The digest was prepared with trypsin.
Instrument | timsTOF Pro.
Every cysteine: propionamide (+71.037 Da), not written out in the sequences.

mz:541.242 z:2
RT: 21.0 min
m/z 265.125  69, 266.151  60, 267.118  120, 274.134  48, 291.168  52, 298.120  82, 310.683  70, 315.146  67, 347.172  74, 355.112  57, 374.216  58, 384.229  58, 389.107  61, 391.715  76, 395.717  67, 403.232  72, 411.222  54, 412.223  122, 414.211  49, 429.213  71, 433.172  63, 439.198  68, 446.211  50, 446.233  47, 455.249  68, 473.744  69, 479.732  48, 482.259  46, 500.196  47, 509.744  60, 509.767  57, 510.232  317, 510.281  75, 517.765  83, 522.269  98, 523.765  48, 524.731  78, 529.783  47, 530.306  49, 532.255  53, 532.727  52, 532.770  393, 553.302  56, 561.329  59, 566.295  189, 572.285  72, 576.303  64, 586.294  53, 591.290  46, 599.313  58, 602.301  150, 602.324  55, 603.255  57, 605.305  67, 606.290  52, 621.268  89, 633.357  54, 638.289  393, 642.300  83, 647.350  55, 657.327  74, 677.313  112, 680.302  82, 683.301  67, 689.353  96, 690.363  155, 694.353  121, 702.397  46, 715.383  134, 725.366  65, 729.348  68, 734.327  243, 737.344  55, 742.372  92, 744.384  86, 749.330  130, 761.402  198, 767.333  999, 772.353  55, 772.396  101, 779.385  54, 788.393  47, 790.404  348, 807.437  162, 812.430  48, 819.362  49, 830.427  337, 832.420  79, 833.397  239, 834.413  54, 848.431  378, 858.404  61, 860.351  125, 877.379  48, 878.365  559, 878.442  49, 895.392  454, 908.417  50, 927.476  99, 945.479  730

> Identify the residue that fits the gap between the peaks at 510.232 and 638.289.
Gap of 128.057 observed, consistent with residue mass 128.059 for glutamine (Q).

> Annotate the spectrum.
y6 at 767.333 | y7-17 at 878.365 | y7 at 895.392 | y5 at 638.289 | y4 at 510.232 | y5-17 at 621.268 | b2-17 at 298.120 | y3 at 347.172 | y7-18^2 at 439.198 | b2 at 315.146 | precursor-17^2 at 532.727 | y7-18 at 877.379

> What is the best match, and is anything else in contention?
WQEQYDGR
Probability: 99%